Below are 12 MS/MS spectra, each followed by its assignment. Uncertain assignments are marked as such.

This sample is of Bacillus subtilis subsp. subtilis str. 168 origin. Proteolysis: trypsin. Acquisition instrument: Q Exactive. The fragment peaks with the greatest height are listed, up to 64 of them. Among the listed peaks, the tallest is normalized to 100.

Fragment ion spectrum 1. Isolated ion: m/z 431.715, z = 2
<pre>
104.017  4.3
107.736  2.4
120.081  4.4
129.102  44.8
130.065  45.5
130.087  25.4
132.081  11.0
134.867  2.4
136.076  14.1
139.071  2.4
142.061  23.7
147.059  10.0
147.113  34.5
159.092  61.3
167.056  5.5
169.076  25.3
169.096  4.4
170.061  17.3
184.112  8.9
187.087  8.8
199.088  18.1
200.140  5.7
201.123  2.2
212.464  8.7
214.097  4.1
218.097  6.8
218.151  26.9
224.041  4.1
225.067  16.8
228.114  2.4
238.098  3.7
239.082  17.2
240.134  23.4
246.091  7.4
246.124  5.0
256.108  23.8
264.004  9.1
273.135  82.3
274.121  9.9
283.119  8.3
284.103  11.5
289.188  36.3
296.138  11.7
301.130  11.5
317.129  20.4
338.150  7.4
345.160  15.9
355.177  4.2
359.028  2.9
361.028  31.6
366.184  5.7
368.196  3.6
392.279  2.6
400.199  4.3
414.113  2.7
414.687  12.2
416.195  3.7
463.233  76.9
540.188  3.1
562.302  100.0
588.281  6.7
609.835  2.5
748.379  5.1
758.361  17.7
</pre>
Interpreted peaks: 562.302 y5; 273.135 a2; 463.233 y4; 159.092 imm W; 129.102 y1-H2O; 289.188 y3; 147.113 y1; 218.151 y2; 130.087 y1-NH3; 317.129 C[+71.0371]AA internal; 345.160 VC[+71.0371]A internal; 284.103 b2-NH3; 301.130 b2; 274.121 VC[+71.0371] internal; 283.119 b2-H2O; 246.091 C[+71.0371]A internal; 218.097 C[+71.0371]A-CO internal; 366.184 y6-NH3++; 200.140 y2-H2O; 748.379 y6; 400.199 b3; 416.195 VC[+71.0371]AA internal; 201.123 y2-NH3
Leading candidate: NWVC[+71.0371]AAK, 90%

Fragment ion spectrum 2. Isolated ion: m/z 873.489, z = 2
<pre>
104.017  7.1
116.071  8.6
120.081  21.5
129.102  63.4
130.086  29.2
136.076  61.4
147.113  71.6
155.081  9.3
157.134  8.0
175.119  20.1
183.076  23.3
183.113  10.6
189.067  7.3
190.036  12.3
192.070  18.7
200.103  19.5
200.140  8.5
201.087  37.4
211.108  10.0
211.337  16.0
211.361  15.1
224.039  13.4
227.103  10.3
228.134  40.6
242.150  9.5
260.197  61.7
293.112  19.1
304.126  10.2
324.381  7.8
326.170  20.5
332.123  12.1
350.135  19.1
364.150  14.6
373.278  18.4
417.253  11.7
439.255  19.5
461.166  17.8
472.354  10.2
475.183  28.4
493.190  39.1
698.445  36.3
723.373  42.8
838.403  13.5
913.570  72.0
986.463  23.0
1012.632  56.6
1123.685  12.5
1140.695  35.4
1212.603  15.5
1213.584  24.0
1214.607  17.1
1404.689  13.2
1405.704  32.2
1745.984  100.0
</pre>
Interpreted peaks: 913.570 y8; 147.113 y1; 129.102 y1-H2O; 260.197 y2; 136.076 imm Y; 1012.632 y9; 228.134 QV internal; 493.190 b4; 201.087 b2; 698.445 y6; 1140.695 y10; 130.086 y1-NH3; 475.183 b4-H2O; 183.076 b2-H2O; 326.170 PEV internal; 439.255 PEVI internal; 350.135 GYE internal; 293.112 YE internal; 373.278 y3; 364.150 b3; 1123.685 y10-NH3; 332.123 GYE-H2O internal; 227.103 PE internal; 472.354 y4; 242.150 LQ internal; 116.071 a1; 200.140 QV-CO internal
Leading candidate: E(+14.02)GYELQVSKPEVIIK, 75%; else EGYE(+14.02)LQVSKPEVIIK, 15%

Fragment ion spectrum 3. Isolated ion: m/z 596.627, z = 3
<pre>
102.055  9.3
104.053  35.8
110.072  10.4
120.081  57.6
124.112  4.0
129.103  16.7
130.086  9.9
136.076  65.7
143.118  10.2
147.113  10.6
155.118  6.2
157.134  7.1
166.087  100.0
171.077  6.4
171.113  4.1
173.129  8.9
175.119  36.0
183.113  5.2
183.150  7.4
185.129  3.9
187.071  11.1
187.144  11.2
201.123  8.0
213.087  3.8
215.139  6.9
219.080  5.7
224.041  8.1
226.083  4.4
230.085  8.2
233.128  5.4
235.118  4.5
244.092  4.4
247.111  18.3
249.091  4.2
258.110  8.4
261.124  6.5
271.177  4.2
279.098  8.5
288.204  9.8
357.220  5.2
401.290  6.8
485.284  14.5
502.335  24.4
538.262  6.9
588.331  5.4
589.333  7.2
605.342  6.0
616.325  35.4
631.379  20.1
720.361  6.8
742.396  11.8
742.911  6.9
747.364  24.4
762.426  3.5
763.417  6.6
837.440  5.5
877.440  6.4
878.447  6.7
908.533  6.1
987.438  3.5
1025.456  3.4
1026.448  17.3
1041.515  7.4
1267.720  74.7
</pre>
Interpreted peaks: 136.076 imm Y; 120.081 b2-NH3++; 175.119 y1; 104.053 imm M; 616.325 b5; 502.335 y4; 747.364 b6; 631.379 y5; 485.284 b4; 187.144 TL-CO internal; 288.204 y2; 102.055 imm E; 279.098 YD internal; 589.333 a5 isotope; 215.139 TL internal; 401.290 y3; 878.447 y7 isotope; 877.440 y7; 588.331 a5; 271.177 y2-NH3; 762.426 y6; 1025.456 b8
Leading candidate: VRTQMMYDMETLLR selected as M+1, 99%
Residues whose order the peaks leave open: V1-Q4

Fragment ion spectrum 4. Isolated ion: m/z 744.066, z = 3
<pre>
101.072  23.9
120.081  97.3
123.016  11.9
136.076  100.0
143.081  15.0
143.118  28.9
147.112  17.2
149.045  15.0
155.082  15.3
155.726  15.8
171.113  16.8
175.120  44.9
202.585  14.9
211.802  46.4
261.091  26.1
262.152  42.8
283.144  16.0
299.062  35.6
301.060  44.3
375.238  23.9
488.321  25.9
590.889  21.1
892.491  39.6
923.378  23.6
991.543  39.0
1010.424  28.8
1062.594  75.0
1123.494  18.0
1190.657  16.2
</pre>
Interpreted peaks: 1062.594 y9; 175.120 y1; 262.152 y2; 892.491 y7; 488.321 y4; 101.072 imm Q; 375.238 y3; 1190.657 y10
Leading candidate: SQHTTLSTALQAVW(+31.99)SVLISR, 40%

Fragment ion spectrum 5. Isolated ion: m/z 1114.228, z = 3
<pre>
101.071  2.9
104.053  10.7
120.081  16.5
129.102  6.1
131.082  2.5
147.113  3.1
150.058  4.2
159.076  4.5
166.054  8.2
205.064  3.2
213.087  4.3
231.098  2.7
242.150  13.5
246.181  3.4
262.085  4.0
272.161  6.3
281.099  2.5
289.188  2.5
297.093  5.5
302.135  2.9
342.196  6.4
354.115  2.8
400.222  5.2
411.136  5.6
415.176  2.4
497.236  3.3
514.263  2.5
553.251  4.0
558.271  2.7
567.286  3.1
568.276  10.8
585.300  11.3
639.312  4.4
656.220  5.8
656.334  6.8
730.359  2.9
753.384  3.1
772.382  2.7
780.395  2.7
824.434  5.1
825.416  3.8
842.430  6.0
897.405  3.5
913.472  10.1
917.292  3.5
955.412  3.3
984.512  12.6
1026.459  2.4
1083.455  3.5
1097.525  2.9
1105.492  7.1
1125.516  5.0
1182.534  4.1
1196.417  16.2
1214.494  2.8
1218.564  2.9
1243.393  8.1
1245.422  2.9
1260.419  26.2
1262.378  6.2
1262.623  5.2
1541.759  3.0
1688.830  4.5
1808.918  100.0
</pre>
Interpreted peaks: 1808.918 y15; 120.081 imm F; 1105.492 b11; 272.161 TVA internal; 129.102 y1-H2O; 246.181 y2; 147.113 y1; 730.359 PPFC[+71.0371]LT internal; 1218.564 b12; 101.071 imm Q
Leading candidate: NGDTVAGYNNVIQLAPPFC[+71.0371]LTEEDLSFIVK selected as M+2, 45%

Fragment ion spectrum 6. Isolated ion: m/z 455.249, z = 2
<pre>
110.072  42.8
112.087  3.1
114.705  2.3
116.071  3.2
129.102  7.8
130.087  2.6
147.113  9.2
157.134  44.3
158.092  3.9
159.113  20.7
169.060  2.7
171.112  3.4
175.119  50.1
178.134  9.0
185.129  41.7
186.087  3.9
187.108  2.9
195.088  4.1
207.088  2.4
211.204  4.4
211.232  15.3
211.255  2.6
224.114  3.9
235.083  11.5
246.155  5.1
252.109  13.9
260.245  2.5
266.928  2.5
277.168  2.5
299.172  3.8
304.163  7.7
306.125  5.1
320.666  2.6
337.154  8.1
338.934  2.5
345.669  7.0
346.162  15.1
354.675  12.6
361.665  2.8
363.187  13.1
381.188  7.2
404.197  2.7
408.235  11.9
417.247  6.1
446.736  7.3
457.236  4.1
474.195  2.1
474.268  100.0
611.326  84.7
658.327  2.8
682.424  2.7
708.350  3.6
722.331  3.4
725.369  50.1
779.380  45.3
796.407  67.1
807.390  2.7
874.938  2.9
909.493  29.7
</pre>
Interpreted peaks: 474.268 y4; 611.326 y5; 796.407 y7; 175.119 y1; 725.369 y6; 779.380 y7-NH3; 157.134 a2; 110.072 imm H; 185.129 b2; 909.493 parent; 252.109 NH internal; 363.187 y6++; 354.675 y6-NH3++; 304.163 y2; 446.736 parent-NH3++; 417.247 y3; 195.088 HG internal; 186.087 AN internal; 158.092 y1-NH3; 224.114 NH-CO internal; 299.172 b3; 708.350 y6-NH3; 171.112 GL internal; 112.087 imm R-NH3
Leading candidate: IANHGLER, 99%
Residues whose order the peaks leave open: none

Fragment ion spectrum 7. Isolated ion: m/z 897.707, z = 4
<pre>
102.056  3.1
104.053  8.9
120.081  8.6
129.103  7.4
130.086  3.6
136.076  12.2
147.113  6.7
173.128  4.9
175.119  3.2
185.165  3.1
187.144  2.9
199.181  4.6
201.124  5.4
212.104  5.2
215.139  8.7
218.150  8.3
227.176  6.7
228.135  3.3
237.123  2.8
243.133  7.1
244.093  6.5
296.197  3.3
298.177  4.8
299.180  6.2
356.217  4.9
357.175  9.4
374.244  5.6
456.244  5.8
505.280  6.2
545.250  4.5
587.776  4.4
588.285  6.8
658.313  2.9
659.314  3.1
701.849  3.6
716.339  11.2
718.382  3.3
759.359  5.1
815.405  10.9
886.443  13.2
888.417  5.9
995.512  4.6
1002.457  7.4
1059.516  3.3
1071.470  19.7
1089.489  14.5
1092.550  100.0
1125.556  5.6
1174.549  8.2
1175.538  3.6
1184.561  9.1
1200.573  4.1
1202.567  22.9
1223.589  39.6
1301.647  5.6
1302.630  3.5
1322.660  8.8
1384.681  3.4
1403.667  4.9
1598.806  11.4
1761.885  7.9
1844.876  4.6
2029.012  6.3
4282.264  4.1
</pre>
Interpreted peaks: 1092.550 y10; 1202.567 b12; 1071.470 b11-H2O; 1089.489 b11; 136.076 imm Y; 1598.806 b16-H2O; 357.175 LGGE internal; 1184.561 b12-H2O; 104.053 imm M; 215.139 TL internal; 218.150 y2; 1761.885 b17-H2O; 1002.457 b10; 129.103 y1-H2O; 243.133 EL internal; 147.113 y1; 244.093 EGG internal; 299.180 b3; 505.280 y5; 888.417 b8; 456.244 ARPM internal; 1301.647 b13; 374.244 y4; 201.124 y2-NH3; 212.104 PN internal; 759.359 b7; 995.512 y9; 545.250 b11++; 130.086 y1-NH3; 701.849 b14++; 1384.681 b14-H2O; 228.135 LGG internal; 718.382 y7; 1059.516 b21-H2O++; 659.314 b6 isotope; 102.056 imm E; 658.313 b6; 187.144 TL-CO internal
Leading candidate: AARPMMTEGGSIVTLTYLGGELVM(+15.99)PNYNVMGVAK selected as M+1, 90%
Residues whose order the peaks leave open: A1-R3, P4-M6, L15-M24, N26-Y27, N28-V29, G31-V32

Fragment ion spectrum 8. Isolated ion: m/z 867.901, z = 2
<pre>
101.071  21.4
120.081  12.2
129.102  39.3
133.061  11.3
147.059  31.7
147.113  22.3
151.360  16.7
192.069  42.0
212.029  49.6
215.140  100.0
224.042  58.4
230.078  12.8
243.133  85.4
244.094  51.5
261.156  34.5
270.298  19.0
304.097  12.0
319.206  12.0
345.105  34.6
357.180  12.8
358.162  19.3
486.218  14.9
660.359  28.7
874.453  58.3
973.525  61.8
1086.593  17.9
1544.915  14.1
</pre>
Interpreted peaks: 973.525 y9; 874.453 y8; 129.102 y1-H2O; 345.105 b4; 660.359 y6; 147.113 y1; 230.078 b3
Leading candidate: DGGDC[+71.0371]ELVDVDEGIVK selected as M+1, 90%

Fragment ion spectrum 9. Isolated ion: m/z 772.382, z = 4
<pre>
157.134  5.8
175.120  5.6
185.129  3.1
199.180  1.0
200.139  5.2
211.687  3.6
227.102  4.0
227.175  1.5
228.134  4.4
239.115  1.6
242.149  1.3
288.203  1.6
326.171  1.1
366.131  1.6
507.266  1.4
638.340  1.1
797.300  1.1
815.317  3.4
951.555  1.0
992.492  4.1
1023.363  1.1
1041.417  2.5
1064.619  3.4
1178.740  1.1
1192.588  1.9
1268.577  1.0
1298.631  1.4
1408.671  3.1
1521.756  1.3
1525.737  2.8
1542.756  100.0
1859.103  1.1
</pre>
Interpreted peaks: 175.120 y1; 992.492 y8; 815.317 b8; 1408.671 y12; 1041.417 b10; 1192.588 y10; 239.115 b2; 288.203 y2; 1521.756 y13; 797.300 b8-H2O
Leading candidate: THESDTGSPEVQIAILTDSINNLN(-17.03)EHLR, 15%; else THESDTGSPEVQIAILTDSIN(-17.03)NLNEHLR, 10%; else THESDTGSPEVQIAILTDSINN(-17.03)LNEHLR, 10%

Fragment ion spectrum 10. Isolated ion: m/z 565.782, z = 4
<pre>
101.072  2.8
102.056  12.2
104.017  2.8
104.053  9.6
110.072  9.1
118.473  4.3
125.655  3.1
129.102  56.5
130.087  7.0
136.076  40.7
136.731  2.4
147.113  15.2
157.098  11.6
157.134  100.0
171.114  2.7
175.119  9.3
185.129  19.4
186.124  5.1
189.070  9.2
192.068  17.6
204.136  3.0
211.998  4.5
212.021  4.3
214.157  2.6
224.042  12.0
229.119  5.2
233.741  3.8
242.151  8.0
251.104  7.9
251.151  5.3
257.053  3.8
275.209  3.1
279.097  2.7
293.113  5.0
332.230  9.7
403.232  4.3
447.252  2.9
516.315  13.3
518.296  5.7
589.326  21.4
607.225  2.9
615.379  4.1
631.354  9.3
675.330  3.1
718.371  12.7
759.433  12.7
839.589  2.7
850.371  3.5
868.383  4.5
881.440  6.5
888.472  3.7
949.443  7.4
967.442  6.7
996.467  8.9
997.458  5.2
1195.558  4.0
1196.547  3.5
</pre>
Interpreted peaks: 157.134 a2; 129.102 y1-H2O; 136.076 imm Y; 589.326 y6; 185.129 b2; 147.113 y1; 718.371 y7; 102.056 imm E; 157.098 GV internal; 332.230 y3; 110.072 imm H; 996.467 y9; 242.151 b3; 251.104 DY-CO internal; 130.087 y1-NH3; 881.440 y8; 518.296 y5; 229.119 VE internal; 186.124 GK internal; 293.113 YE internal; 275.209 y2; 447.252 y4; 279.097 DY internal; 171.114 IG internal; 214.157 a3
Leading candidate: AIGVEATHEGSVLDYEAADGKK, 99%
Residues whose order the peaks leave open: A1-I2, V4-L13

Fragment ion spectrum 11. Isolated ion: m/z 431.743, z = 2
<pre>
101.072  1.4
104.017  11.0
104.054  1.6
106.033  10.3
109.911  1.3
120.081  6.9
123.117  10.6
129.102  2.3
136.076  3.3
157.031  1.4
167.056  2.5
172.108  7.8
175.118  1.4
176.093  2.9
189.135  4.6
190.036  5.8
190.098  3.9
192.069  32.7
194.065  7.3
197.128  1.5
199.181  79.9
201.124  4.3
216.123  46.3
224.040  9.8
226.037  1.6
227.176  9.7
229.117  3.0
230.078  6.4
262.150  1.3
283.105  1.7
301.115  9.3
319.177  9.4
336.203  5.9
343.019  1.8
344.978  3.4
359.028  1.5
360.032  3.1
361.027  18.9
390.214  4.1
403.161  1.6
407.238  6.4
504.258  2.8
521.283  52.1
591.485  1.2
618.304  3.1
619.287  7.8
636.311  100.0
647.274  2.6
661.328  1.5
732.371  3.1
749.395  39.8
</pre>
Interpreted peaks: 636.311 y5; 199.181 a2; 521.283 y4; 749.395 y6; 227.176 b2; 319.177 y2-NH3; 301.115 DNA internal; 172.108 y1-NH3; 619.287 y5-NH3; 120.081 imm F; 407.238 y3; 230.078 DN internal; 336.203 y2; 189.135 y1; 201.124 LD-CO internal; 390.214 y3-NH3; 732.371 y6-NH3; 618.304 y5-H2O; 229.117 LD internal; 504.258 y4-NH3
Leading candidate: LLDNAFR(+14.02), 90%
Residues whose order the peaks leave open: none

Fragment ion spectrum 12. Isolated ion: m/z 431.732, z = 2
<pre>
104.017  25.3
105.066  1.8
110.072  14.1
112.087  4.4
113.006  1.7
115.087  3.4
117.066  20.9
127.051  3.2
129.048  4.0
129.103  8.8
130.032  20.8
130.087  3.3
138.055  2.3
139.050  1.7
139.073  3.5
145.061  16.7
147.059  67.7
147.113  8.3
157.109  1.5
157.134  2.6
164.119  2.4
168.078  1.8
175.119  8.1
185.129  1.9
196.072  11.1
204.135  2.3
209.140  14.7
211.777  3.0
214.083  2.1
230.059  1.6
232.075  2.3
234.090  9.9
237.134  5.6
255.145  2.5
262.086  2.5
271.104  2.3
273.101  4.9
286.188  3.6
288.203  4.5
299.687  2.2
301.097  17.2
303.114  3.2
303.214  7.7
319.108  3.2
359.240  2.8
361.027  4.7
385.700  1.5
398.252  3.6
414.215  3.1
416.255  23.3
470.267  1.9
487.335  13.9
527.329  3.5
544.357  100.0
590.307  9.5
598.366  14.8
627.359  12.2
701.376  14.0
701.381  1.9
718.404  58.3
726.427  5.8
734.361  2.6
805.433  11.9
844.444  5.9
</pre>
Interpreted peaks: 544.357 y5; 718.404 y6; 117.066 a2; 301.097 b3-H2O; 145.061 b2; 701.376 y6-NH3; 487.335 y4; 805.433 y7; 234.090 SC[+71.0371]-CO internal; 129.103 y1-H2O; 147.113 y1; 303.214 y2; 112.087 imm R-NH3; 286.188 y2-NH3; 398.252 GAIR internal; 527.329 y5-NH3; 130.087 y1-NH3; 127.051 b2-H2O; 303.114 C[+71.0371]GA internal; 319.108 b3; 157.134 AI-CO internal; 262.086 SC[+71.0371] internal; 232.075 C[+71.0371]G internal; 185.129 AI internal
Leading candidate: GSC[+71.0371]GAIRK, 90%